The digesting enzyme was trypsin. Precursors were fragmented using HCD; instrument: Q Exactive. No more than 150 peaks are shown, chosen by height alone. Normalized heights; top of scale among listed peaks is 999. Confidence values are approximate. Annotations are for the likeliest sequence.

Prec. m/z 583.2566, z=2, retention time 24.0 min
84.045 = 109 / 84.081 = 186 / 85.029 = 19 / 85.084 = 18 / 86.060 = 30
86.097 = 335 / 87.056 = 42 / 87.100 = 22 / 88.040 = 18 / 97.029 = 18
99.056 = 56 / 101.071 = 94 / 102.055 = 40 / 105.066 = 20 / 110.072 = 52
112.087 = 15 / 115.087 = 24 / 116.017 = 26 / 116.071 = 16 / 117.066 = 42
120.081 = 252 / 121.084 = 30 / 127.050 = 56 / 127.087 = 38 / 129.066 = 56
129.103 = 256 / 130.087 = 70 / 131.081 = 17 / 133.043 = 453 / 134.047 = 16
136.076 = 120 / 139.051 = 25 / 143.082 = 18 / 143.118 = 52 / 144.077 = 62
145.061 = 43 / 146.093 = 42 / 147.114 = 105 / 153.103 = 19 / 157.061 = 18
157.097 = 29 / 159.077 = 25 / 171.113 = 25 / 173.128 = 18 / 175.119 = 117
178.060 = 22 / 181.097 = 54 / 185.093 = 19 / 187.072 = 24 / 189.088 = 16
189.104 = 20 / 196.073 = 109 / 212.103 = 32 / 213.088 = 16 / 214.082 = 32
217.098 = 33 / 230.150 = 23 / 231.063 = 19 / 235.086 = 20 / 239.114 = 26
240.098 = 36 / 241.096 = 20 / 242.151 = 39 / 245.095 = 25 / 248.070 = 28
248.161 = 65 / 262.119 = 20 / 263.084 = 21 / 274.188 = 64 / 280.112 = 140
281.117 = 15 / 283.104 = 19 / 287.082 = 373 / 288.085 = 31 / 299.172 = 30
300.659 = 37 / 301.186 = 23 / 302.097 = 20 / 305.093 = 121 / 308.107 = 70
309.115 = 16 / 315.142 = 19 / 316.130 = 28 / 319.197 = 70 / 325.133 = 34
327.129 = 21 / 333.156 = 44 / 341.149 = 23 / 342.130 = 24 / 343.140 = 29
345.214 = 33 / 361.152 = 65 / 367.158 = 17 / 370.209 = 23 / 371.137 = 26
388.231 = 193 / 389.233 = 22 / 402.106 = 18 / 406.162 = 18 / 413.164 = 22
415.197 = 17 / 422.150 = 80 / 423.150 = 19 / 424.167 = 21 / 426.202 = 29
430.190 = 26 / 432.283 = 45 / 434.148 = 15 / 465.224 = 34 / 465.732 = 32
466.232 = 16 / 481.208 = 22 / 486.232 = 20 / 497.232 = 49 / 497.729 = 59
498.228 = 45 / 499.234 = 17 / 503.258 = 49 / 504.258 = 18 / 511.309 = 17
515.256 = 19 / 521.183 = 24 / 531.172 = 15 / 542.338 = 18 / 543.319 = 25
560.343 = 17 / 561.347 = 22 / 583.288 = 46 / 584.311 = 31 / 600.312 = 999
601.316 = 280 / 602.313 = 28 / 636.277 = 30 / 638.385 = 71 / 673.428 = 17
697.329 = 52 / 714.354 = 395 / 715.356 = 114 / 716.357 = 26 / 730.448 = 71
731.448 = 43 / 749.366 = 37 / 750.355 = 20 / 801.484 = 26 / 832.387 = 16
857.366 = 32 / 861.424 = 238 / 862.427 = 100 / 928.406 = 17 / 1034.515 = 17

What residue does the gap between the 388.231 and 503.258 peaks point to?
Measured gap 115.027 versus residue mass 115.027: a match to aspartate (D).

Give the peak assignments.
87.056 Imm-N; 88.040 Imm-D; 112.087 Imm-R-NH3; 117.066 a2; 120.081 Imm-F; 121.084 Imm-F iso1; 127.050 b2-H2O; 133.043 Imm-C(cam); 134.047 Imm-C(cam) iso1; 145.061 b2; 175.119 y1; 185.093 internal PD-CO; 212.103 internal NP; 213.088 internal PD; 248.070 internal SC(cam); 262.119 internal FN; 274.188 y2; 280.112 internal C(cam)F-CO; 281.117 internal C(cam)F-CO iso1; 287.082 b3-H2O; 288.085 b3-H2O iso1; 300.659 y5²⁺; 305.093 b3; 308.107 internal C(cam)F; 327.129 internal NPD; 388.231 y3; 389.233 y3 iso1; 422.150 internal C(cam)FN; 423.150 internal C(cam)FN iso1; 426.202 internal PDNV; 434.148 b4-H2O; 486.232 y4-NH3; 503.258 y4; 504.258 y4 iso1; 600.312 y5; 601.316 y5 iso1; 697.329 y6-NH3; 714.354 y6; 715.356 y6 iso1; 716.357 y6 iso2; 861.424 y7; 862.427 y7 iso1

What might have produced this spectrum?
GSC(cam)FNPDNVR (prob. 99%)

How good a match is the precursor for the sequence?
Against the calculated m/z of 583.2564, the error is +0.4 ppm.